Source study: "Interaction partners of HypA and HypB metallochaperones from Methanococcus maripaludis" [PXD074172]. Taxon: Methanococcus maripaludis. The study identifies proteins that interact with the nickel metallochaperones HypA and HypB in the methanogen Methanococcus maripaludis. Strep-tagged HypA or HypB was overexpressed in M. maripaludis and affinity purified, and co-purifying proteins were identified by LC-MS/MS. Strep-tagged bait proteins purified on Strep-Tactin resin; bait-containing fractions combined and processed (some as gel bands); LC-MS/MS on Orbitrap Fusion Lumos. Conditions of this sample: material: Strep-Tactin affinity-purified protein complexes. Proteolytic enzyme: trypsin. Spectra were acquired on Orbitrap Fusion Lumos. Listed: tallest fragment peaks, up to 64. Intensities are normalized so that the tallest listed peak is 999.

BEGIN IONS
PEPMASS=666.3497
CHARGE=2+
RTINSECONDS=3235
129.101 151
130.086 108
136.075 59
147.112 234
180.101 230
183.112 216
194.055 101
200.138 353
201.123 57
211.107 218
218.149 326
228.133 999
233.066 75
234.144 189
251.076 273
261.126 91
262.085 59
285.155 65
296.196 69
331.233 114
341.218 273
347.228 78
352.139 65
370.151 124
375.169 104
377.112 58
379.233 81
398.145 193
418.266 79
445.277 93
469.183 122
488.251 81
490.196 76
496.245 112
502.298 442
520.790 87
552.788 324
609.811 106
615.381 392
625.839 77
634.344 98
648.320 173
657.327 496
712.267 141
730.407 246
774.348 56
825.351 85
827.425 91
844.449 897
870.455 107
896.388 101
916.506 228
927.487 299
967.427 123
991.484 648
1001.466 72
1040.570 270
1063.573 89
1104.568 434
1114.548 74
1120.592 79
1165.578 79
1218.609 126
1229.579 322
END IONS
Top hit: INLM(+15.99)NDLGNLAK (prob. 0.99)
Modified residues: oxidation on M4 | Mass error: -5.0 ppm | Intensity explained: 66% | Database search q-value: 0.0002 | Measured neutral mass: 1330.685 Da
Peak labels: 129.101 -> y1-H2O | 130.086 -> y1-NH3 | 147.112 -> y1 | 200.138 -> a2 | 201.123 -> y2-NH3 | 211.107 -> b2-NH3 | 218.149 -> y2 | 228.133 -> b2 | 261.126 -> int. LM(+15.99) | 262.085 -> int. M(+15.99)N | 285.155 -> int. LGN | 331.233 -> y3 | 341.218 -> b3 | 375.169 -> int. NLM(+15.99) | 377.112 -> int. M(+15.99)ND | 445.277 -> y4 | 488.251 -> b4 | 490.196 -> int. LM(+15.99)ND | 496.245 -> y9++ | 502.298 -> y5 | 520.790 -> y10-CH4SO++ | 552.788 -> y10++ | 609.811 -> y11++ | 615.381 -> y6 | 730.407 -> y7 | 827.425 -> y8-NH3 | 844.449 -> y8 | 927.487 -> y9-CH4SO | 991.484 -> y9 | 1001.466 -> b9 | 1040.570 -> y10-CH4SO | 1104.568 -> y10 | 1114.548 -> b10 | 1218.609 -> y11